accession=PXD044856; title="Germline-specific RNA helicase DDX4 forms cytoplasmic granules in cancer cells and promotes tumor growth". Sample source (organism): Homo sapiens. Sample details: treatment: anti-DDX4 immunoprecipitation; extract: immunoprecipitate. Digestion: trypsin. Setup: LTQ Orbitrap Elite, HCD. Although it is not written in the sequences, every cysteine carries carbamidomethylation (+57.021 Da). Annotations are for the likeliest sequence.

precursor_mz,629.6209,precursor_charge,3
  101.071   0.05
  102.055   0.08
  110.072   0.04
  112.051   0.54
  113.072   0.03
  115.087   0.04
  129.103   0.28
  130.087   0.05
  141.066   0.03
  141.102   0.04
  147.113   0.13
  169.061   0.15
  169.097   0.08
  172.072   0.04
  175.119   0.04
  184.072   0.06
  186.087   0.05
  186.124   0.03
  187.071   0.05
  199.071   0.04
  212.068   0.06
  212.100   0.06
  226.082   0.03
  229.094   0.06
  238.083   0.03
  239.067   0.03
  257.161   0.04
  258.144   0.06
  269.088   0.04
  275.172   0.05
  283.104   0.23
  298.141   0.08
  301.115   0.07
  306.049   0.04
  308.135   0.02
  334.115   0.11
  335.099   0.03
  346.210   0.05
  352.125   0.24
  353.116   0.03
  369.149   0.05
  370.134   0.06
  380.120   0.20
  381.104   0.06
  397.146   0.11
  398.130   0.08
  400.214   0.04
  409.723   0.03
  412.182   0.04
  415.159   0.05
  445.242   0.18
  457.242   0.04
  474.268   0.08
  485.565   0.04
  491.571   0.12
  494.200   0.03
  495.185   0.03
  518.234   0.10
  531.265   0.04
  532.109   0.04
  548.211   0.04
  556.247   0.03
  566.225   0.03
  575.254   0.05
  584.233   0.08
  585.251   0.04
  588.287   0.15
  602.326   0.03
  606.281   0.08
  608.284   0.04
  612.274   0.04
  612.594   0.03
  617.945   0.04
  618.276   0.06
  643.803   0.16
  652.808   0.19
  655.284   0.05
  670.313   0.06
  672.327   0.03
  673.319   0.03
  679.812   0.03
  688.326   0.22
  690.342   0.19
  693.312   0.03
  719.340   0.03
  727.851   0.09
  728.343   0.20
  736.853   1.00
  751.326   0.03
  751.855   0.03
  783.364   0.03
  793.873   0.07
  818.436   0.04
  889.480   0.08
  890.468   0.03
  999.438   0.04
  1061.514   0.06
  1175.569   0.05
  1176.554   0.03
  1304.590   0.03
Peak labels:
147.11 y1+
275.17 y2+
346.21 y3+
474.27 y4+
690.34 y6+
818.44 y7+
409.72 y7++
889.48 y8+
445.24 y8++
1061.51 y10+
531.27 y10++
1175.57 y11+
588.29 y11++
652.81 y12++
688.33 y13++
736.85 y14++
793.87 y15++
187.07 b2+
301.12 b3+
415.16 b4+
129.10 y1-H2O+
130.09 y1-NH3+
257.16 y2-H2O+
258.14 y2-NH3+
457.24 y4-NH3+
672.33 y6-H2O+
673.32 y6-NH3+
643.80 y12-H2O++
679.81 y13-NH3++
727.85 y14-H2O++
728.34 y14-NH3++
169.06 b2-H2O+
283.10 b3-H2O+
397.15 b4-H2O+
398.13 b4-NH3+
494.20 b5-H2O+
495.19 b5-NH3+
566.23 b6-NH3+
102.06 a1+
141.10 internal PA-CO
169.10 internal PA
172.07 internal GN
229.09 internal NN
298.14 internal PAE
412.18 internal NPAE
584.23 internal PAENGD
101.07 imm Q
Candidate: EGNNPAENGDAKTDQAQK
Posterior probability: 0.99
Alternative assignments: none
Mods: none
Molecular formula: C74H119N25O33
Theoretical neutral mass: 1885.8402 Da
Mass error: +0.3 ppm
Protein's organism: Homo sapiens
Precursor neutral mass: 1885.841 Da
Order not fixed by the main ion series: E1-G2, G9-D10, T13-D14